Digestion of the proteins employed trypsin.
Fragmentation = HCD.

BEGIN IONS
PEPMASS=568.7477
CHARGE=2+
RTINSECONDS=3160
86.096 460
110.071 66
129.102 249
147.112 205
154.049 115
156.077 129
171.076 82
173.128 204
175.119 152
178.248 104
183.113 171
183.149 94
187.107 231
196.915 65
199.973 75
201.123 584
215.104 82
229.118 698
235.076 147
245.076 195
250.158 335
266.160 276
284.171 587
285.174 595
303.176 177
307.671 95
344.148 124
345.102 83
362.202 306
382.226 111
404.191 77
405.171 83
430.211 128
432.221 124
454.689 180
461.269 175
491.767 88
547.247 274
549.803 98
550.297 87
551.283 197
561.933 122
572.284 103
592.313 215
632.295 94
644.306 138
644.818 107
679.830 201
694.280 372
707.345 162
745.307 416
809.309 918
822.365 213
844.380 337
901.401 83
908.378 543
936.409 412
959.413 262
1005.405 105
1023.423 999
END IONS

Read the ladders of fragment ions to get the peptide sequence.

The neutral mass of the precursor (m/z 568.7477, 2+) is 1135.481 Da.

y series read C-terminus first; origin at water plus a proton (19.018):
y1 175.119: +156.101 = R
y2 303.176: +128.057 = Q
y3 432.221: +129.045 = E
y4 547.247: +115.026 = D
y5 694.280: +147.033 = M(+15.99)
y6 809.309: +115.029 = D
y7 908.378: +99.069 = V
From: last y ion; to: whole peptide (MH+); difference: 228.11 = tentatively D + L/I, or E + V, or M + P, order unknown

What the steps support is <228.11>VDM(+15.99)DEQR; they leave the rest open.

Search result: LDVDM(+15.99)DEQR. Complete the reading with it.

228.11 = LD (calculated 228.111)
Its calculated mass is 1135.482 Da, and the precursor gives 1135.481.

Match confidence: very high, 99%
Identified fragments: {"y6+": 809.309, "b2+": 229.118, "a2+": 201.123, "y7+": 908.378, "immonium L/I": 86.096, "y6-CH4SO+": 745.307, "y5+": 694.280, "y7-CH4SO+": 844.380, "y4+": 547.247, "y7++": 454.689, "y2+": 303.176, "y1+": 175.119, "y3+": 432.221, "y8-H2O+": 1005.405}
Another precursor seems to contribute: LSNDDMVTNK (2+), giving y1+ 147.112, y3+ 362.202, y4+ 461.269, y5+ 592.313, y7+ 822.365, y8+ 936.409